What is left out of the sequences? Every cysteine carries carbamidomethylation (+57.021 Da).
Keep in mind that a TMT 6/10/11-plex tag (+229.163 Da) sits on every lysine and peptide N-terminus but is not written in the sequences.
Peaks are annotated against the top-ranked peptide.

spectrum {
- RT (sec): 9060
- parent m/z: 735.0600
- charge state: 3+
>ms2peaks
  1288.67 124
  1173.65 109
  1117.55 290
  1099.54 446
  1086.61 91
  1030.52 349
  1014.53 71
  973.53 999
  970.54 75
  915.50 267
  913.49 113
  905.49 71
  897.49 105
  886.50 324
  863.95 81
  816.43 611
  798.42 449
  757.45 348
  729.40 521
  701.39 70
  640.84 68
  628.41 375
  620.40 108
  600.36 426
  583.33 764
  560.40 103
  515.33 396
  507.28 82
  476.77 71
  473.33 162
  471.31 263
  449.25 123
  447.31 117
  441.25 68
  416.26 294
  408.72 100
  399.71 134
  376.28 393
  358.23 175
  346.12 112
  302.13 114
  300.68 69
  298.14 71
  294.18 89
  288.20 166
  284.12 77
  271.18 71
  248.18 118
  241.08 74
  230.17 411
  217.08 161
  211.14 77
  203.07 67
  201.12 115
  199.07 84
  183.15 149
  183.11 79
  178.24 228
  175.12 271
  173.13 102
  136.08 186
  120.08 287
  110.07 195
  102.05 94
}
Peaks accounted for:
- y1 +R, 175.12
- y2 +L, 288.20
- y3 +Q, 416.26
- y4 +V, 515.33
- y5 +L, 628.41
- y6 +E, 757.45
- y7 +E, 886.50
- y8 +S, 973.53
- y9 +L, 1086.61
- y10 +S, 1173.65
- y11 +D, 1288.67
- b1 +Q, 358.23
- b2 +L, 471.31
- b3 +E, 600.36
- b4 +E, 729.40
- b5 +S, 816.43
- b6 +V, 915.50
- b7 +D, 1030.52
- b8 +S, 1117.55
- y2-NH3, 271.18
- b3-NH3, 583.33
- b5-H2O, 798.42
- b6-H2O, 897.49
- b8-H2O, 1099.54
- int. SL-CO, 173.13
- int. SL-H2O, 183.11
- int. ES-H2O, 199.07
- int. SL, 201.12
- int. DS, 203.07
- int. ES, 217.08
- int. SVD-H2O, 284.12
- int. SVD, 302.13
- int. EES, 346.12
- immonium E, 102.05
- intact tag, 230.17
Top hit: QLEESVDSLSEELVQLR
How sure: 0.99
Next best: -
Mods: only the fixed ones | Monoisotopic mass: 2202.1582 Da | Intensity explained: 73% | Backbone bonds with an ion: 16 of 16 | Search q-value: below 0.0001 | Taxon: Felis catus | Residues the ladder does not order: none

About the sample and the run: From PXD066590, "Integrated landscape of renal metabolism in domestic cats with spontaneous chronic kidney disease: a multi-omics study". organism=Felis catus. Experimental condition: material: kidney cortex. Peptides were produced with trypsin as the protease. Instrument: Orbitrap Fusion Lumos.